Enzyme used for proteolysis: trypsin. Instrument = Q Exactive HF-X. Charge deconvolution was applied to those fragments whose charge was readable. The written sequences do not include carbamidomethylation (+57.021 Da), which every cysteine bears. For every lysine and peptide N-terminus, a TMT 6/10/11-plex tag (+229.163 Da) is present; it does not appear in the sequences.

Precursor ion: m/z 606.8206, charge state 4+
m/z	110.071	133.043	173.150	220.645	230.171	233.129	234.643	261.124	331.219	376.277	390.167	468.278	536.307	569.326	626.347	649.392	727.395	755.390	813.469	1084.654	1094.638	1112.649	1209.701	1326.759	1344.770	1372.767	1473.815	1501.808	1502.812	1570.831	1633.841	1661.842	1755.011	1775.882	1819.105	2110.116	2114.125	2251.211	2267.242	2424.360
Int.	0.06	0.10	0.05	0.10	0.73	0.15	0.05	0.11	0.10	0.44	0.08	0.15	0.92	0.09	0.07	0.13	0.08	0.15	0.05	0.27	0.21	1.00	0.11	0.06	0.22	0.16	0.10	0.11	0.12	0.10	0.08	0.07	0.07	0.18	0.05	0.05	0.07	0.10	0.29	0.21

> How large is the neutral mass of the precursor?
Take the m/z, subtract 1.00728, multiply what remains by 4, and you get 2423.253 Da.

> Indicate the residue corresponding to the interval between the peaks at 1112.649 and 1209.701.
Observed difference: 97.052. Matching residue: proline (P). Residue mass: 97.053.

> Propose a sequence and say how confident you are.
THTGEKPYECNICK
Posterior probability: 0.99
Next best: none close

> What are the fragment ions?
110.071,immonium H
133.043,immonium C(cam)
230.171,tag ion
233.129,int PY-CO
234.643,b2++
261.124,int PY
331.219,b1
376.277,y1
390.167,int PYE
468.278,b2
536.307,y2
569.326,b3
626.347,b4
649.392,y3
727.395,a5
755.390,b5
1084.654,a6
1094.638,b6-H2O
1112.649,b6
1209.701,b7
1344.770,a8
1372.767,b8
1473.815,a9
1501.808,b9
1502.812,b9 13C
1633.841,a10
1661.842,b10
1775.882,b11

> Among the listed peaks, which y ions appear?
y1, y2 and y3.

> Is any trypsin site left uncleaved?
Zero missed sites.

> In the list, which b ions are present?
b1, b2, b3, b4, b5, b6, b7, b8, b9, b10 and b11.

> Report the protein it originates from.
Zinc finger and BTB domain-containing protein 7A (ZBTB7A, O95365), residues 403 to 416.